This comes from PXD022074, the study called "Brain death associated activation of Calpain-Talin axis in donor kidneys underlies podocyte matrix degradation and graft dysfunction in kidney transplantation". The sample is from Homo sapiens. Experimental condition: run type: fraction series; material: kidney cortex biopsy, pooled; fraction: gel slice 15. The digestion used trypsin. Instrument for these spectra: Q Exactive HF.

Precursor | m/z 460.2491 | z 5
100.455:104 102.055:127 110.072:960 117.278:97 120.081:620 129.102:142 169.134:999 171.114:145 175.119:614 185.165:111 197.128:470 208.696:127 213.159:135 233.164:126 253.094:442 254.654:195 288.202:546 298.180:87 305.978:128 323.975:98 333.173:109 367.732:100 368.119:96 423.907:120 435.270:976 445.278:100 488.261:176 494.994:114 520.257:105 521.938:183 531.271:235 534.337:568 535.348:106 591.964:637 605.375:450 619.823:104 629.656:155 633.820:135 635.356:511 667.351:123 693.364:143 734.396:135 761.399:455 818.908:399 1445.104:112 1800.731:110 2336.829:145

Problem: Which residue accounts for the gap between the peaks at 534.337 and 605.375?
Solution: Between the peaks lies a gap of 71.038, matching alanine (A), for which the residue mass is 71.037.

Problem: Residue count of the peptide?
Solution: The peptide is 19 residues long.

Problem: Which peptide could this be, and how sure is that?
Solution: TPVLLHDHDERLHEAVFLR
P(correct): 0.99

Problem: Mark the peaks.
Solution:
m/z 102.06: immonium E
m/z 110.07: immonium H
m/z 120.08: immonium F
m/z 169.13: internal PV-CO
m/z 171.11: a_2
m/z 175.12: y_1
m/z 185.17: internal VL-CO
m/z 197.13: internal PV
m/z 213.16: internal VL
m/z 253.09: internal HD
m/z 288.20: y_2
m/z 298.18: b_3
m/z 368.12: internal DHD
m/z 423.91: y_10³⁺
m/z 435.27: y_3
m/z 521.94: b_13³⁺
m/z 534.34: y_4
m/z 591.96: y_14³⁺
m/z 605.38: y_5
m/z 629.66: y_15³⁺
m/z 635.36: y_10²⁺
m/z 667.35: y_16³⁺
m/z 761.40: y_12²⁺
m/z 818.91: y_13²⁺